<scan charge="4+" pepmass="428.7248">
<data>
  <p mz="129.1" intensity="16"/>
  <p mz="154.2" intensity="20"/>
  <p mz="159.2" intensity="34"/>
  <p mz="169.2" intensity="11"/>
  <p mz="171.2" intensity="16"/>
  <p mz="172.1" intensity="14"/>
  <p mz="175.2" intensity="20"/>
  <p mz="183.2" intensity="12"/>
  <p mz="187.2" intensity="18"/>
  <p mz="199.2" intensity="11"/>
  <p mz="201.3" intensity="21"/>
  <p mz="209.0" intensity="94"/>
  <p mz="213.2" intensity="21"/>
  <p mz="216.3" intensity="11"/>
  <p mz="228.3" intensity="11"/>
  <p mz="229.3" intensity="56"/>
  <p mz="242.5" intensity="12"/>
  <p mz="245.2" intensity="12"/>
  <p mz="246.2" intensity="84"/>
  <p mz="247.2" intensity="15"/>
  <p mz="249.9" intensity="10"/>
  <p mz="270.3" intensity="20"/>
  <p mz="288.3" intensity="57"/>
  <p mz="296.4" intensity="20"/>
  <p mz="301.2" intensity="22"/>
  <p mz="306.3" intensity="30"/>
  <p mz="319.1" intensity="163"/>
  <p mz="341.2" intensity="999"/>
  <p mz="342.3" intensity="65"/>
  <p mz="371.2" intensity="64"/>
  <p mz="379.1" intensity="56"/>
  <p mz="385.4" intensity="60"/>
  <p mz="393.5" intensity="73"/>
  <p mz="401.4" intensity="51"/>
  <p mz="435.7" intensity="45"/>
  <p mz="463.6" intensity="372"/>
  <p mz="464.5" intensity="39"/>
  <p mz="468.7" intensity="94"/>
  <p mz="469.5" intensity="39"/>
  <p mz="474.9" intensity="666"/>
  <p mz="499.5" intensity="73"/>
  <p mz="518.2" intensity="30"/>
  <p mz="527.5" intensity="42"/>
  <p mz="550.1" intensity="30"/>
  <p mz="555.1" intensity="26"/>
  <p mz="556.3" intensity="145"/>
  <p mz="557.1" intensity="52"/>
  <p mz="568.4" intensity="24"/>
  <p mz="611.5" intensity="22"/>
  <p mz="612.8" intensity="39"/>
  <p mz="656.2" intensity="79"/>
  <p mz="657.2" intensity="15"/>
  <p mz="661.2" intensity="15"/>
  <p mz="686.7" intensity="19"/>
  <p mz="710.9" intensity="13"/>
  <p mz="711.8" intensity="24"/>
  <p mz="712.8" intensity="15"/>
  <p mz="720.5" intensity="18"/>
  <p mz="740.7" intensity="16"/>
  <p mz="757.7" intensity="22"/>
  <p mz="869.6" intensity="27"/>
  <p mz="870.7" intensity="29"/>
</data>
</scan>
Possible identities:
- C[Carbamidomethyl]IQSILKEEGEHIR | 0.99
Modified residues: carbamidomethylation on C1
Share of listed intensity explained: 9%
Backbone bonds with an ion: 4 of 13
Protein: Nuclear pore complex protein Nup88 (NUP88, Q99567)
Residues: 713-726
Species: Homo sapiens
Ions assigned: [(246.2, "a2"), (288.3, "y2"), (499.5, "y8^2+"), (556.3, "y9^2+"), (869.6, "y7")]

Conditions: Sample: Homo sapiens. BioID proximity biotinylation was used to map the in-cell neighbours of the invadopodia protein Tks5 in MDA-MB-231 breast cancer cells seeded on gelatin. Biotinylated proteins captured from cells expressing full-length Tks5-BirA*, PX-domain-deleted Tks5-BirA* (short form, not localized to invadopodia) or BirA* alone were compared by label-free quantification, with biological duplicates each injected three times. Sample conditions: strain: MDA-MB-231; material: cells; extract: avidin pulldown of biotinylated proteins. Protease used: trypsin. Spectrometer: LTQ Orbitrap Velos. Fragment tolerance: 0.5 m/z.